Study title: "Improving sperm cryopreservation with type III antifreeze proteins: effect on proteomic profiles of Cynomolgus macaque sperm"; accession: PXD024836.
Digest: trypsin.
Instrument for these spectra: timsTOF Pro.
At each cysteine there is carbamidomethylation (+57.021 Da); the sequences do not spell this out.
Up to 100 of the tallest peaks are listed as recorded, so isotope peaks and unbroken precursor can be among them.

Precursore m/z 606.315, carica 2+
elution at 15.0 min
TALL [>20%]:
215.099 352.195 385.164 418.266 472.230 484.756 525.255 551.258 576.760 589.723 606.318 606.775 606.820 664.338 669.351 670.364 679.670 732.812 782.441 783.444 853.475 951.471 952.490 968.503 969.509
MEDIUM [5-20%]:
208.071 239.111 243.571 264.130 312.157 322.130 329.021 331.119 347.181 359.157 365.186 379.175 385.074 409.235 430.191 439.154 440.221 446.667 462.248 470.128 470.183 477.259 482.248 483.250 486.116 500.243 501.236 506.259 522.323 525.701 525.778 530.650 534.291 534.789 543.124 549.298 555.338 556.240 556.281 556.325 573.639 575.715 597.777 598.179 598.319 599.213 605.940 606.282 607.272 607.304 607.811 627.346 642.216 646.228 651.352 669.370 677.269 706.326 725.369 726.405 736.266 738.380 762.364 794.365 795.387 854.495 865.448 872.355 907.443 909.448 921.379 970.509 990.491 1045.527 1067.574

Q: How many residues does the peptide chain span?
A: 12 residues.

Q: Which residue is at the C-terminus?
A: It is lysine (K).

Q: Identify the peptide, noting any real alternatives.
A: GSVDAINHLTGK (confidence 99%)

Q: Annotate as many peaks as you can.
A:
  352.195 internal HLT
  359.157 b4
  418.266 y4
  430.191 b5
  484.756 y9^2
  525.255 b6-H2O
  525.778 y10-NH3^2
  534.291 y10^2
  534.789 y10^2 isotope
  606.318 p^2
  606.820 p^2 isotope
  651.352 y6-H2O
  669.370 y6
  782.441 y7
  783.444 y7 isotope
  794.365 b8
  853.475 y8
  907.443 b9
  951.471 y9-NH3
  968.503 y9
  969.509 y9 isotope
  970.509 y9 2nd isotope
  990.491 b10-H2O
  1067.574 y10